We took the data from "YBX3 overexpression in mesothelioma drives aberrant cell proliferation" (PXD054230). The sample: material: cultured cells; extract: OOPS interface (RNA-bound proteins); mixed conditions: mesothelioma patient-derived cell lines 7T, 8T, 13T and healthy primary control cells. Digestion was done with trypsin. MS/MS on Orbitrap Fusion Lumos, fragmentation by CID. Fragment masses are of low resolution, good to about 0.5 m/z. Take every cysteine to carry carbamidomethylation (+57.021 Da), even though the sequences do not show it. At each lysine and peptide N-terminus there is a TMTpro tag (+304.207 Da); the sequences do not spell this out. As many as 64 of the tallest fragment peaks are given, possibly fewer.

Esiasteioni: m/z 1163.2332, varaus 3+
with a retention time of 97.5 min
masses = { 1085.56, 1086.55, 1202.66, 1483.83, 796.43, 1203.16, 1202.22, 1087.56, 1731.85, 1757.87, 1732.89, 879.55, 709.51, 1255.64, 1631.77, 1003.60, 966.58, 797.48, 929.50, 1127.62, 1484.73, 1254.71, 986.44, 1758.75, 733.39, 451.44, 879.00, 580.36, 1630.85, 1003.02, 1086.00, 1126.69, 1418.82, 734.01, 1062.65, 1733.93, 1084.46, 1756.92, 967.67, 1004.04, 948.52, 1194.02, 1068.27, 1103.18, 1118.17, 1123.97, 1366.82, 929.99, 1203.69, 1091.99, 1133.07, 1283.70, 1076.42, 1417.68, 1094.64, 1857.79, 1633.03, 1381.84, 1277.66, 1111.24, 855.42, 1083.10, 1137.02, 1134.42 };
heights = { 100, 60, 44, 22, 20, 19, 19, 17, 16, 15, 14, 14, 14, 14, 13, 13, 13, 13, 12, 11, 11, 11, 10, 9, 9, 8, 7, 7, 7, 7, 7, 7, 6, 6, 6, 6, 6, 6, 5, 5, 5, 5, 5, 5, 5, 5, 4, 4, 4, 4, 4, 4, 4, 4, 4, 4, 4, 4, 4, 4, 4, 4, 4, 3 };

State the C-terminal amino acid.
K, that is, lysine.

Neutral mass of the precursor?
3486.678 Da, i.e. (m/z − 1.00728) × 3.

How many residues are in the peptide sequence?
25 residues.

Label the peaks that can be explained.
451.44 [y1 +K]; 796.43 [y4 +SEE]; 966.58 [y6 +GL]; 1126.69 [y7 +C]; 1254.71 [y9 +GA]; 1417.68 [y10 +Y]; 1756.92 [y13 +PLE]; 879.00 [y13 2+]; 929.50 [y14 2+ +T]; 1003.02 [y15 2+ +F]; 1103.18 [y17 2+ +TV]; 1202.22 [y19 2+ +PT]; 986.44 [b5]; 1085.56 [b6 +V]; 1283.70 [b8 +PT]; 1483.83 [b10 +TV]; 1630.85 [b11 +F]; 1731.85 [b12 +T]; 948.52 [y6-H2O]; 1255.64 [a8]; 709.51 [y3 or y10 2+]; 797.48 [y4 isotope]; 967.67 [y6 isotope]; 1484.73 [b10 isotope]; 1732.89 [b12 isotope]

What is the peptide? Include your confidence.
1) CDYENVPTTVFTPLEYGACGLSEEK, 0.99

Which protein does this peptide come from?
Thioredoxin reductase 1, cytoplasmic (TXNRD1, Q16881), residues 515 to 539.